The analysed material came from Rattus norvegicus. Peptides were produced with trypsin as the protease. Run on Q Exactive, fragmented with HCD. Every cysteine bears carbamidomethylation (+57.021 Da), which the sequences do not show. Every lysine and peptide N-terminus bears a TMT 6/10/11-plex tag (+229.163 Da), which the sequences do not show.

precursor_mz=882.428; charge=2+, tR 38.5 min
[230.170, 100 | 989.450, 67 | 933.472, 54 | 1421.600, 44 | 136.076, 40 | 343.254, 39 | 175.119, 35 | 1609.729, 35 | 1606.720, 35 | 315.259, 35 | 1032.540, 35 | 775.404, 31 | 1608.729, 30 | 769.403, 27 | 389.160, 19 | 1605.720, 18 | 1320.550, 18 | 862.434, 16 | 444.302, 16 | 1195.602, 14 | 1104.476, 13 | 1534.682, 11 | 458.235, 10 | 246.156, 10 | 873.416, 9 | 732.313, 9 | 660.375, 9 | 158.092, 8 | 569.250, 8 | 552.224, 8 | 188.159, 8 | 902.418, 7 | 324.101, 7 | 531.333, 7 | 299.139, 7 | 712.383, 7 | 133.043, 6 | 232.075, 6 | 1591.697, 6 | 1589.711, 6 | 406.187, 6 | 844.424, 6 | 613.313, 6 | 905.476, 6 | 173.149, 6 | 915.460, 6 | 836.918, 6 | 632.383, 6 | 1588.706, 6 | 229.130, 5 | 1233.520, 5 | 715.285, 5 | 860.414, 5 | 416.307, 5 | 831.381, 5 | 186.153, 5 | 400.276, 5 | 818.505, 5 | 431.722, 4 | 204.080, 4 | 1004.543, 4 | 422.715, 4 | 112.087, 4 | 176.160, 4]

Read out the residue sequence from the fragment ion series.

Neutral mass 1762.841 Da (precursor m/z 882.428, 2+).

Take water plus a proton (19.018) as the start and read the y series from the C-terminus:
y1 175.119: +156.101 = R
y2 246.156: +71.037 = A
y3 406.187: +160.031 = C(+57.02)
y4 569.250: +163.063 = Y
y5 732.313: +163.063 = Y
y6 831.381: +99.068 = V
y7 902.418: +71.037 = A
y8 989.450: +87.032 = S
y9 1104.476: +115.026 = D
y10 1233.520: +129.044 = E
y11 1320.550: +87.030 = S
y12 1421.600: +101.050 = T
Gap from the last y ion to MH+: 342.25 = L/I with the terminal +229.16

b ions, from the N-terminus, starting at a proton (1.007):
b1 343.254: +342.247 = L/I with the terminal +229.16
b2 444.302: +101.048 = T
b3 531.333: +87.031 = S
b4 660.375: +129.042 = E
b5 775.404: +115.029 = D
b6 862.434: +87.030 = S
b7 933.472: +71.038 = A
b8 1032.540: +99.068 = V
b9 1195.602: +163.062 = Y

Match: LTSEDSAVYYCAR, calculated mass 1762.840 Da. Note that the steps do not separate L from I.

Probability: 99%
Peak identities: 230.17 (whole tag); 989.45 (y8); 933.47 (b7); 1421.60 (y12); 136.08 (immonium Y); 343.25 (b1); 175.12 (y1); 315.26 (a1); 1032.54 (b8); 775.40 (b5); 389.16 (y3-NH3); 1320.55 (y11); 862.43 (b6); 444.30 (b2); 1195.60 (b9); 1104.48 (y9); 246.16 (y2); 873.42 (precursor-H2O^2); 732.31 (y5); 660.38 (b4); 158.09 (y1-NH3); 569.25 (y4); 552.22 (y4-NH3); 902.42 (y7); 324.10 (YC internal); 531.33 (b3); 133.04 (immonium C(cam)); 232.08 (CA internal); 406.19 (y3); 844.42 (b6-H2O); 905.48 (a7); 915.46 (b7-H2O); 632.38 (a4); 229.13 (y2-NH3); 1233.52 (y10); 715.29 (y5-NH3); 416.31 (a2); 831.38 (y6); 204.08 (CA-CO internal); 1004.54 (a8); 112.09 (immonium R-NH3)